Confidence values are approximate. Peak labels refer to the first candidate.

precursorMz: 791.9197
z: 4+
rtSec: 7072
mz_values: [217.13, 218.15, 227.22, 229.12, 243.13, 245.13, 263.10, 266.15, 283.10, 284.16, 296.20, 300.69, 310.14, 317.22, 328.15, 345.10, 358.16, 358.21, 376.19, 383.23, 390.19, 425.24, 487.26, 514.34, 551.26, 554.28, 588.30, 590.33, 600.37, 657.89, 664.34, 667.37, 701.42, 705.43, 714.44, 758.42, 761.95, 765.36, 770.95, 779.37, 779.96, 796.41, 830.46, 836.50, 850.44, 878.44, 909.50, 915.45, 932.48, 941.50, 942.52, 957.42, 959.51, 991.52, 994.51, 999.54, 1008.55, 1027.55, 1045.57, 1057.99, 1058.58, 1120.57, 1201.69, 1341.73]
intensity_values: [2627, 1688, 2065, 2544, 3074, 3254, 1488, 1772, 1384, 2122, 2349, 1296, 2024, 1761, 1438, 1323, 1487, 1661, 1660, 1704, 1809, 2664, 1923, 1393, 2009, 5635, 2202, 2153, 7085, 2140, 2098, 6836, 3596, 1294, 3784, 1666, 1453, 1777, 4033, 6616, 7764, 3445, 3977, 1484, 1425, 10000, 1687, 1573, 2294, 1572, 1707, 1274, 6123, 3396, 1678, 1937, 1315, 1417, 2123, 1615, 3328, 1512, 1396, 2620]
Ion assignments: [(600.37, "y6"), (667.37, "b6"), (959.51, "y9"), (554.28, "PVVEE internal"), (830.46, "y8"), (701.42, "y7"), (796.41, "b7"), (1058.58, "y10"), (243.13, "b2"), (425.24, "PVVE internal"), (1341.73, "y13"), (296.20, "PVV internal"), (588.30, "PFIET internal"), (284.16, "PSV internal"), (310.14, "PTE-H2O internal"), (487.26, "EPFI internal"), (266.15, "PSV-H2O internal"), (317.22, "y3"), (383.23, "PSVV internal"), (218.15, "y2"), (909.50, "b8"), (358.21, "PFI internal"), (941.50, "y9-H2O"), (358.16, "VEE internal"), (328.15, "PTE internal"), (300.69, "y6++")]
Call: EIPVVEEIPTEPFIETPSVVEETPSVVAK, 0.90
Mods: none
Elemental formula: C144H230N30O49
Theoretical neutral mass: 3163.6428 Da
Explained intensity: 45%
Bond coverage: 12 of 28
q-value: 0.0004
From protein: Eukaryotic translation initiation factor 4 gamma 1-like isoform X1 (eif4g1b, A0AC58HE06)
Location: 497-525
Neutral mass: 3163.650 Da
Residues the ladder does not order: E1-I2, P3-E6, P9-T16, P17-V19, P24-V26, A28-K29

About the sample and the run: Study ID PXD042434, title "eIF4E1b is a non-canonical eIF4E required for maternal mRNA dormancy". The specimen is from Danio rerio. The digest was prepared with trypsin. Note that fragmentation was by HCD.